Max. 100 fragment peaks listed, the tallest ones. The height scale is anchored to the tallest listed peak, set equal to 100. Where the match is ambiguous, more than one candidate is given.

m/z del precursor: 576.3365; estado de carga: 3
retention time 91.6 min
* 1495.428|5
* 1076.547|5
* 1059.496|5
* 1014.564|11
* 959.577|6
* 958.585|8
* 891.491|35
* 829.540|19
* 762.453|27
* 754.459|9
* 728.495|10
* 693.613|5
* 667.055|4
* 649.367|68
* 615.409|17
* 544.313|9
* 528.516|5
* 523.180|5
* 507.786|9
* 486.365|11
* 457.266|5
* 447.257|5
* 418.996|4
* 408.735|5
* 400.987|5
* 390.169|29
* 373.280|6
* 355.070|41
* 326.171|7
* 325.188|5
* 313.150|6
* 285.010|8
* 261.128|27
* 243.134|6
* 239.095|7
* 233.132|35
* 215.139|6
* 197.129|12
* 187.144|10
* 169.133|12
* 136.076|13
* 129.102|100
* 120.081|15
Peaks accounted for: 129.102 is y1-H2O, 829.540 is y7, 615.409 is y5, 486.365 is y4, 728.495 is y6, 187.144 is y3^2, 958.585 is y8, 373.280 is y3
Candidates, best first:
* IKPSQNTETLELLLK (prob. 90%)
Formula: C77H135N19O25; Mass error: +0.0 ppm; Backbone bonds with an ion: 6 of 14; Protein match: Poly(A) RNA polymerase, mitochondrial (MTPAP, Q9NVV4); Residues: 428-442; Observed mass: 1725.988 Da; Order not fixed by the main ion series: I1-T7, L13-K15

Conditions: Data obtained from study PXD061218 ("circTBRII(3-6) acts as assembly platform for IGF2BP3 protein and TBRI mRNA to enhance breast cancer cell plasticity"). Sample: Homo sapiens. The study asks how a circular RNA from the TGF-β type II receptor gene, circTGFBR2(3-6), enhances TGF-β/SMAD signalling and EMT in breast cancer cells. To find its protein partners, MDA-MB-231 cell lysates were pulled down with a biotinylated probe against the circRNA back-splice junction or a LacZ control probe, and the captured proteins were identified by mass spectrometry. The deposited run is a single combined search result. Recorded for this sample: strain: MDA-MB-231; material: cell lysate; extract: RNA pull-down with biotinylated antisense probe, on-bead tryptic digest. The proteins were cleaved with trypsin. Instrument and fragmentation method: Orbitrap Exploris 480, HCD.